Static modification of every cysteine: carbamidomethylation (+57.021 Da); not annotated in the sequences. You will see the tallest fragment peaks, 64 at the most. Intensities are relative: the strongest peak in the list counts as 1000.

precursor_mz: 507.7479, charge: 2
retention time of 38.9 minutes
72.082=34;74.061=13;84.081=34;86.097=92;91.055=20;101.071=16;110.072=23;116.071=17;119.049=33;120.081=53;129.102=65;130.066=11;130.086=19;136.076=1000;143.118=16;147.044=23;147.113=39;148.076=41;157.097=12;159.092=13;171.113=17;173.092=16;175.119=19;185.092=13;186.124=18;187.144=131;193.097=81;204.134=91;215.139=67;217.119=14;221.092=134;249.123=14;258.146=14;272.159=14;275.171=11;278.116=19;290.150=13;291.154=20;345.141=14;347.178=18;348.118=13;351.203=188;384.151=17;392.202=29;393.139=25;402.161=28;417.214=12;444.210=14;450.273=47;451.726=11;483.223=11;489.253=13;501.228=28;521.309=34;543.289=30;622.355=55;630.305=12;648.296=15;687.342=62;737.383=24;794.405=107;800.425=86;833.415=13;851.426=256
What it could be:
1. YGGDTAVFGK: 99%
Modified residues: none; Mass error: -0.6 ppm; Share of listed intensity explained: 71%; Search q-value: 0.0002; Order not fixed by the main ion series: none
Assignments: imm(Y) 136.08 | y9 851.43 | y3 351.20 | b2 221.09 | y8 794.41 | y2 204.13 | a2 193.10 | y1-H2O 129.10 | y6 622.36 | imm(F) 120.08 | y4 450.27 | y1 147.11 | imm(V) 72.08 | y5 521.31 | imm(K-NH3) 84.08 | b4 393.14 | y7 737.38 | b3 278.12 | y1-NH3 130.09 | y2-H2O 186.12 | AV internal 171.11 | AV-CO internal 143.12 | TA internal 173.09 | GDTA internal 345.14 | TAV internal 272.16 | imm(T) 74.06 | y9-H2O 833.42 | y9-H2O(2+) 417.21

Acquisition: Species sampled: Methylocystis hydrogenophila. Cell pellets lysed by sonication in 2% sodium deoxycholate with TCEP at 95 °C, alkylated with iodoacetamide, digested with LysC and trypsin, SDC removed with TFA, C18 desalted; label-free LC-MS/MS on Q Exactive. Proteolytic enzyme: trypsin. Spectra were acquired on Q Exactive.